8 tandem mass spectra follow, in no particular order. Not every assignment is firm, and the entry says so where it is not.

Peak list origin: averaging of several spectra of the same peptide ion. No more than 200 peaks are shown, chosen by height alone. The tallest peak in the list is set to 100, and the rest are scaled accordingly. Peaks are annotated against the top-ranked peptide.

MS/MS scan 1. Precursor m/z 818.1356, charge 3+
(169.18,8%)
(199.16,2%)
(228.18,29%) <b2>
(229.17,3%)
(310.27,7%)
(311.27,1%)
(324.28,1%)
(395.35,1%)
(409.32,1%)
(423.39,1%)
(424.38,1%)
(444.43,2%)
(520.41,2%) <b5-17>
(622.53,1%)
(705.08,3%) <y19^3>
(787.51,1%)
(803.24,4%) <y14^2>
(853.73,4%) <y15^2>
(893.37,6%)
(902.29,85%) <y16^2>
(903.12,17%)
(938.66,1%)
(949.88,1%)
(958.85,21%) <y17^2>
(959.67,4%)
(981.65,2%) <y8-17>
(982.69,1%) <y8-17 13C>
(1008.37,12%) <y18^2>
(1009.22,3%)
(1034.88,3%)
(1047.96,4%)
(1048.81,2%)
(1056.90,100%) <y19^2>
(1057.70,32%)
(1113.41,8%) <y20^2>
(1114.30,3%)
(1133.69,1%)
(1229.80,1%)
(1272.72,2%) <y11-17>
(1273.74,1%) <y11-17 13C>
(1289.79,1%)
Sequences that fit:
1. LNLPVLPTTTIGSFPQTVELRR	fairly high
Elemental formula: C111H186N30O32
Residues whose order the peaks leave open: L1-N2, T9-R22

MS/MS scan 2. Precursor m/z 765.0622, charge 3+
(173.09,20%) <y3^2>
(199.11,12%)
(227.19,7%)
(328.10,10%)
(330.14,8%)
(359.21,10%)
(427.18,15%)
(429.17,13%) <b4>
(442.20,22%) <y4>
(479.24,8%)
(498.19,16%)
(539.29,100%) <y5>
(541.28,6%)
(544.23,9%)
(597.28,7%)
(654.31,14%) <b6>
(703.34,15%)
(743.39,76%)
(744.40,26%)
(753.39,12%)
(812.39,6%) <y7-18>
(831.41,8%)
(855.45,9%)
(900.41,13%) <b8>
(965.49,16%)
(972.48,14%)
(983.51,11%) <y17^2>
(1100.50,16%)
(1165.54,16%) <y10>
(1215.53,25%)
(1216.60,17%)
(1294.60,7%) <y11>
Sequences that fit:
1. MVPTKPM(ox)VVETFSQYPPLGR	medium
2. M(ox)VPTKPMVVETFSQYPPLGR	very low
These differ only in where the modification sits.
Protein match: Elongation factor 1-alpha (EF1A, Q41803)

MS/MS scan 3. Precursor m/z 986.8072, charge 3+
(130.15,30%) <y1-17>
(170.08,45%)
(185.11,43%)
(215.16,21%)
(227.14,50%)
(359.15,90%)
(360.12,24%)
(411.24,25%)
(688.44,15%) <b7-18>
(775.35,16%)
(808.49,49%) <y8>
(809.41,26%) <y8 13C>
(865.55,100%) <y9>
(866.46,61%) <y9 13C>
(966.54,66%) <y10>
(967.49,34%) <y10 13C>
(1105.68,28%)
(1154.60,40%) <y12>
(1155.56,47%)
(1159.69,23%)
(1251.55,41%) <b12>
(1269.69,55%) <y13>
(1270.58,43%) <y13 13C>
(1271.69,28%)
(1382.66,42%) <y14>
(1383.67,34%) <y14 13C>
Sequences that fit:
1. N(deam)MITGTSQADC(cam)AVLIIDSTTGGFEAGISK	low
2. NMITGTSQ(deam)ADC(cam)AVLIIDSTTGGFEAGISK	low
These differ only in where the modification sits.
Protein match: Elongation factor 1-alpha (EF1A, Q41803)

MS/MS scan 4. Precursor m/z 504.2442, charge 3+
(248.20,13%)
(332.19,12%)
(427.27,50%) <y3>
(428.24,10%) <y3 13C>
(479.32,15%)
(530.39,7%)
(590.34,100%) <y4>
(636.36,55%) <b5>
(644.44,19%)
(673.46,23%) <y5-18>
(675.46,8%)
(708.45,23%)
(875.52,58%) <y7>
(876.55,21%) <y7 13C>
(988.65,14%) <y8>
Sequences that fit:
1. PM(ox)MFLALTYDHR	low
2. PMM(ox)FLALTYDHR	low
These differ only in where the modification sits.

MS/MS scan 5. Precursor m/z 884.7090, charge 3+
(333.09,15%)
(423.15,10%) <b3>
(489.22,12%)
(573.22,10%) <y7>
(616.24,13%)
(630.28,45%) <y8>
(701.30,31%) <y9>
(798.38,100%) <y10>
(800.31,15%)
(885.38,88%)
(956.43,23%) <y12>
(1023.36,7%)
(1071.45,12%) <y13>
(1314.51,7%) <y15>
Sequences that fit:
1. MYQGAAGPDMAGGMDQDASPAGGSGAGPK	fairly high
Elemental formula: C107H166N32O41S3
Residues whose order the peaks leave open: M1-Q3, G4-M14, D15-Q16, A18-S19, G23-K29

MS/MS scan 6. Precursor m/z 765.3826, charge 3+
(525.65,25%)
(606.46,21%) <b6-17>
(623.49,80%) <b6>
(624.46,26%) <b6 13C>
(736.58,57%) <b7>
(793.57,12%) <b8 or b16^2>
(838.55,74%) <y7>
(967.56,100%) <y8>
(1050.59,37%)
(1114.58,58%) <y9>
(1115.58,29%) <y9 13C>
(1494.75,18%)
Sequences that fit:
1. NKPIAVIGGGDSAM(ox)EESNFLTK	fairly high
Elemental formula: C98H160N26O35S
Residues whose order the peaks leave open: N1-V6, G8-A13, E16-K22

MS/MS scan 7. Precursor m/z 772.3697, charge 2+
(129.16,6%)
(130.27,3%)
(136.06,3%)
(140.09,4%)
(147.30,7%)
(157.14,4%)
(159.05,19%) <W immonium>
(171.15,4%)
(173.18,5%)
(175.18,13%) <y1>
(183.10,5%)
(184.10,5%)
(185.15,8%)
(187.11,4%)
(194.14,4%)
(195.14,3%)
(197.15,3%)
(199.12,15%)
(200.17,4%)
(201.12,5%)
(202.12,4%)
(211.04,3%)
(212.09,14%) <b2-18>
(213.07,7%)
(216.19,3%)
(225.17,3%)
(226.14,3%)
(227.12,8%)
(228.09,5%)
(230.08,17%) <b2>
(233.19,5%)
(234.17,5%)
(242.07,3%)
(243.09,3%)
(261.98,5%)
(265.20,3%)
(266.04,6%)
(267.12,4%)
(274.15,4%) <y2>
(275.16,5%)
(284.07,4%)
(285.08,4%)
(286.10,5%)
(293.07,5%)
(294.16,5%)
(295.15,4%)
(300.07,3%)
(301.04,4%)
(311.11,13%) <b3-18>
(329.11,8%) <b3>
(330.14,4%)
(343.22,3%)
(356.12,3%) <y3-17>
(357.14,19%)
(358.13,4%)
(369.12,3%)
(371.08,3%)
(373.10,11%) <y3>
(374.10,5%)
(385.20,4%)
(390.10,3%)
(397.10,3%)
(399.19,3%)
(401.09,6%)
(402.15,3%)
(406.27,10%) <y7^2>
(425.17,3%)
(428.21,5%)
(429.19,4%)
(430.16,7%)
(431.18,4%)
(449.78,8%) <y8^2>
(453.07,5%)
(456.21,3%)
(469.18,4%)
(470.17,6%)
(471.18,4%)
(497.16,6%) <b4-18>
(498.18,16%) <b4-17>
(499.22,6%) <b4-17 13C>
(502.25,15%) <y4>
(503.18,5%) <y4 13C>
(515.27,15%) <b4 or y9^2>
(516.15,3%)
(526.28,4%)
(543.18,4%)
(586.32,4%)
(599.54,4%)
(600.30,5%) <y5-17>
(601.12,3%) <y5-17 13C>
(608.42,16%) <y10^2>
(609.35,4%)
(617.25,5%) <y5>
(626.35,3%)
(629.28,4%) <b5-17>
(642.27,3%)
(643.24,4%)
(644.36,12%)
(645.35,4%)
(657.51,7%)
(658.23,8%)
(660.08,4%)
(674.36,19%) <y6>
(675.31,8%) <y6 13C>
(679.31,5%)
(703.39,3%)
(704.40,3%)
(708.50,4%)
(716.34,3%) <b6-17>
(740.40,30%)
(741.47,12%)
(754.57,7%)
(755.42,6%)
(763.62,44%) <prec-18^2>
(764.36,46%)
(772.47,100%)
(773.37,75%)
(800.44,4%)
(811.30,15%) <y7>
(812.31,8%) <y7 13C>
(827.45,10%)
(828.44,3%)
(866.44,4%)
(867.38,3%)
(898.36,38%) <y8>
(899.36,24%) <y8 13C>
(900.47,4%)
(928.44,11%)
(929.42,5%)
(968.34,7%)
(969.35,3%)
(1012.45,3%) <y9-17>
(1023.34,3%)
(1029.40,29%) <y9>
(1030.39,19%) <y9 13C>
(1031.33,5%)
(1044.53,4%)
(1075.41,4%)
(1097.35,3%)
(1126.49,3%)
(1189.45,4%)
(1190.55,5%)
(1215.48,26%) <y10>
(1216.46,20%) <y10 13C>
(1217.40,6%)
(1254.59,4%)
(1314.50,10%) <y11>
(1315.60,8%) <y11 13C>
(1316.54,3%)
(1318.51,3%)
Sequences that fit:
1. QTVWMSHGDEVVR	high
Elemental formula: C66H102N20O21S
Residues whose order the peaks leave open: Q1-T2

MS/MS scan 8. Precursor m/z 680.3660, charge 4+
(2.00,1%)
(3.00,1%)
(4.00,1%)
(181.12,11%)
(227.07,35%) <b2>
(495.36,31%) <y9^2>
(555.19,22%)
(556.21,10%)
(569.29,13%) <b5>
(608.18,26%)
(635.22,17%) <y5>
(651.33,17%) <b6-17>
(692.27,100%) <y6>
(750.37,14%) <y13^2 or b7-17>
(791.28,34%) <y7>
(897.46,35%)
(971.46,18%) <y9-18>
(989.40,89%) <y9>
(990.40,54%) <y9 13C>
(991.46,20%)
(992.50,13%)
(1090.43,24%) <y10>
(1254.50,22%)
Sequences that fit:
1. LLIDNVVELLPFVYTPTVGEAC(cam)QK	fairly high
Elemental formula: C125H200N28O37S
Protein match: NADP-dependent malic enzyme, chloroplastic (MOD1, P16243)
Residues whose order the peaks leave open: I3-N5, V6-Y14, P16-T17, E20-K24

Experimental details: The sample derives from Zea mays. The peptide ions were fragmented by HCD. Fragments were measured at unit resolution, so match them within 0.5 m/z.